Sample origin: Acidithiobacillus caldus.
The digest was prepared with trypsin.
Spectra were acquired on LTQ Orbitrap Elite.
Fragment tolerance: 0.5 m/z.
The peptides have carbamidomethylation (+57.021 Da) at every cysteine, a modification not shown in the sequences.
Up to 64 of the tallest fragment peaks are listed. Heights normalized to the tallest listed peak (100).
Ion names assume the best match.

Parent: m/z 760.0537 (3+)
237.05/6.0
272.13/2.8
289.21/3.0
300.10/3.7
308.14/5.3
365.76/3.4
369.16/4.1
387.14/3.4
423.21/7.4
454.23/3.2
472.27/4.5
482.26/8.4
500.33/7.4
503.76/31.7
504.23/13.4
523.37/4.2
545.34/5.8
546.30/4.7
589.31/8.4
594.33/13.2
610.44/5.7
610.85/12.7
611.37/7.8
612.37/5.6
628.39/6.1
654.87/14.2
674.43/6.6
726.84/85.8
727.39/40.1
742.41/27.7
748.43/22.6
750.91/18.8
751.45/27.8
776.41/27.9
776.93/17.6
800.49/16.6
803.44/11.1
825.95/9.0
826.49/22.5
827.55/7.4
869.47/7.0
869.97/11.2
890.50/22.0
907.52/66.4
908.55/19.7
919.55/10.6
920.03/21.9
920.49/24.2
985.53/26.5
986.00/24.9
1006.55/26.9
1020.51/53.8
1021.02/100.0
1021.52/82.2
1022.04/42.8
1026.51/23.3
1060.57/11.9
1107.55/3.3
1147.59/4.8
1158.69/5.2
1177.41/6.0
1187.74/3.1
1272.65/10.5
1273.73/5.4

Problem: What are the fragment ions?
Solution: y3 at 289.21, y10 at 1006.55, y10^2 at 503.76, y12 at 1177.41, y12^2 at 589.31, y13^2 at 654.87, y15^2 at 726.84, y16^2 at 776.41, y17^2 at 825.95, y19^2 at 920.03, y21^2 at 1026.51, b6 at 628.39, b7 at 727.39, b8 at 826.49, b12 at 1158.69, b13 at 1272.65, y3-NH3 at 272.13, b4-NH3 at 423.21, b6-H2O at 610.44, b6-NH3 at 611.37, b8 M+1 at 827.55, b13 M+1 at 1273.73

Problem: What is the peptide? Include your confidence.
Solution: IINVTSVVGSMGNPGQSNYAAAK (99%)

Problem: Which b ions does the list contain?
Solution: b6, b7, b8, b12 and b13.

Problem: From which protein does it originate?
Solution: 3-oxoacyl-[acyl-carrier-protein] reductase (fabG, A0A1E7YRM3), residues 134 to 156.

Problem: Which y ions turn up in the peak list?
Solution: y3, y10, y12, y13, y15, y16, y17, y19 and y21.

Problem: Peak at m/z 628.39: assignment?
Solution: m/z 628.39 is labelled b6, which refers to the first 6 residues (IINVTS), charge 1+.